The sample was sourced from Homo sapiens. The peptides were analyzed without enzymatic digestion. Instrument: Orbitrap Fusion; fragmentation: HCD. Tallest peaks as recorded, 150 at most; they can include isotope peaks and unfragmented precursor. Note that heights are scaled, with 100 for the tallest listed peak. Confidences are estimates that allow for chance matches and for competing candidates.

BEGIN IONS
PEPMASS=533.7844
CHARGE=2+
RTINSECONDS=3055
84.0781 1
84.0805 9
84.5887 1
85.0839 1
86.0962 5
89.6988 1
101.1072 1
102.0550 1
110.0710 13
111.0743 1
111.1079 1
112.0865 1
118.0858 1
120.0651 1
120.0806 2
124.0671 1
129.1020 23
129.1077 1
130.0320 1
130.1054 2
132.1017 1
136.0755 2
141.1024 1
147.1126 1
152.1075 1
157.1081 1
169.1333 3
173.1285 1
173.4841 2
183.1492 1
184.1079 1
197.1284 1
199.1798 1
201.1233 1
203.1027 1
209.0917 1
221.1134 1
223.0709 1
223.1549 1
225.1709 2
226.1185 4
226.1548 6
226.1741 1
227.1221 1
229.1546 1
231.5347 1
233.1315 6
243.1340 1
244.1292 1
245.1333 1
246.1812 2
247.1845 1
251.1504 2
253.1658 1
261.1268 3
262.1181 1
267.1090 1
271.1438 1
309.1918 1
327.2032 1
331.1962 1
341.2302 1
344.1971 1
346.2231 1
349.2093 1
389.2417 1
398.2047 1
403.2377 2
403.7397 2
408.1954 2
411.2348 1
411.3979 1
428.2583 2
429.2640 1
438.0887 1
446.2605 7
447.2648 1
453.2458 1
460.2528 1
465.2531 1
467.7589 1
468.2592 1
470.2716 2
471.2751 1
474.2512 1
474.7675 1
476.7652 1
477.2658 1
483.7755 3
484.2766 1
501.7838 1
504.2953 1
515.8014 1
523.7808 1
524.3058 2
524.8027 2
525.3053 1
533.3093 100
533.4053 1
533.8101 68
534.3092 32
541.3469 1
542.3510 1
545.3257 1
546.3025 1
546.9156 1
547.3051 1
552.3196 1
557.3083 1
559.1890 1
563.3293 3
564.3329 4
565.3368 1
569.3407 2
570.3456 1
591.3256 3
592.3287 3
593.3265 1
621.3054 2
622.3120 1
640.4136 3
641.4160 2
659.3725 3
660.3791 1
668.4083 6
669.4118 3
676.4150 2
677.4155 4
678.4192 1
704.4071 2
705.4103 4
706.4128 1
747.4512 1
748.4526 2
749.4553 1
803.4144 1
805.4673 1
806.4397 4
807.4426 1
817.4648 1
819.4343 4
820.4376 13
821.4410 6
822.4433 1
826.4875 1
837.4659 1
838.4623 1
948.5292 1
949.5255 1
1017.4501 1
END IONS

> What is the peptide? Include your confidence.
#1 M(ox)LFGGVPKTT (prob. 99%)

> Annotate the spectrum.
84.0805 -> K-NH3 immonium | 85.0839 -> K-NH3 immonium isotope | 86.0962 -> L/I immonium | 101.1072 -> K immonium | 102.0550 -> y1-H2O | 120.0651 -> y1 | 120.0806 -> F immonium | 197.1284 -> b2-CH4SO | 203.1027 -> y2-H2O | 221.1134 -> y2 | 233.1315 -> a2 | 261.1268 -> b2 | 331.1962 -> y3-H2O | 344.1971 -> b3-CH4SO | 349.2093 -> y3 | 408.1954 -> b3 | 446.2605 -> y4 | 447.2648 -> y4 isotope | 465.2531 -> b9-H2O²⁺ | 474.2512 -> b9²⁺ | 501.7838 -> precursor-CH4SO²⁺ | 545.3257 -> y5 | 557.3083 -> b6-CH4SO | 621.3054 -> b6 | 622.3120 -> b6 isotope | 659.3725 -> y7 | 660.3791 -> y7 isotope | 806.4397 -> y8 | 807.4426 -> y8 isotope
Apparently also in the isolation window: RLASYLDKV, charge 2, m/z 532.81; its peaks: 118.0858 -> y1 | 246.1812 -> y2 | 341.2302 -> b3 | 428.2583 -> b4 | 591.3256 -> b5 | 704.4071 -> b6 | 819.4343 -> b7